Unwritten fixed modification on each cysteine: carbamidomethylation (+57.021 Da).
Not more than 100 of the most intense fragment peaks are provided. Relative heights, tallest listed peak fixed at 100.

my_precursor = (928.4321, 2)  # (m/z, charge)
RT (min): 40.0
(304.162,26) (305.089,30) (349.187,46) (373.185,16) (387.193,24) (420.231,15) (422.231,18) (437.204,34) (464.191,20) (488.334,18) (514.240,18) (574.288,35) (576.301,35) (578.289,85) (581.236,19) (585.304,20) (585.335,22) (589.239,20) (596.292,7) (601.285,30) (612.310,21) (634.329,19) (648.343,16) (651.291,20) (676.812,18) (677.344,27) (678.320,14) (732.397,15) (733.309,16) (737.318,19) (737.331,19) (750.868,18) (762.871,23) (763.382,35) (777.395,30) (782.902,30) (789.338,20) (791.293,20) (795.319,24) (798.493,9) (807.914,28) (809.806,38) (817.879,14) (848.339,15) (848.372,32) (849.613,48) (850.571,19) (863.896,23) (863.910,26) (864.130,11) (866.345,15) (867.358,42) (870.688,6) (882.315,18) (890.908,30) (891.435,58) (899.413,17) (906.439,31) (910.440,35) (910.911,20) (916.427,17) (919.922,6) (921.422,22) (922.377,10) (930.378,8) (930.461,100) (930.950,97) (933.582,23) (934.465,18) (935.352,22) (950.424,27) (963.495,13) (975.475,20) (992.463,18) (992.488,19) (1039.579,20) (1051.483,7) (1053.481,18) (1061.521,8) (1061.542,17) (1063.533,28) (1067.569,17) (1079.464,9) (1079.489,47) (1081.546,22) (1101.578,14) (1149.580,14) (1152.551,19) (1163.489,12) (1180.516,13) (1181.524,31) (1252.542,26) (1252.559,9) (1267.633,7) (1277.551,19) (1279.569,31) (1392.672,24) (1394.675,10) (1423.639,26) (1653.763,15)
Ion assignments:
795.319 y(7)
1079.489 y(10)
1180.516 y(11)
1279.569 y(12)
1392.672 y(13)
304.162 b(3)
464.191 b(4)
777.395 b(7)
891.435 b(8)
1061.542 b(10)
848.339 y(8)-H2O
1163.489 y(11)-NH3
817.879 y(15)-NH3++
890.908 y(16)-H2O++
919.922 precursor-NH3++
Possible identities: {"GFVCIVTNVASQCGKTD": "35%", "none of these": "65%"}

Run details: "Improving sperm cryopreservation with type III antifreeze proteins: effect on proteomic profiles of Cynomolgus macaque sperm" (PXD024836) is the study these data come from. Sample conditions: organism: Macaca fascicularis; material: sperm. Protein cleavage by trypsin. Spectra were acquired on timsTOF Pro.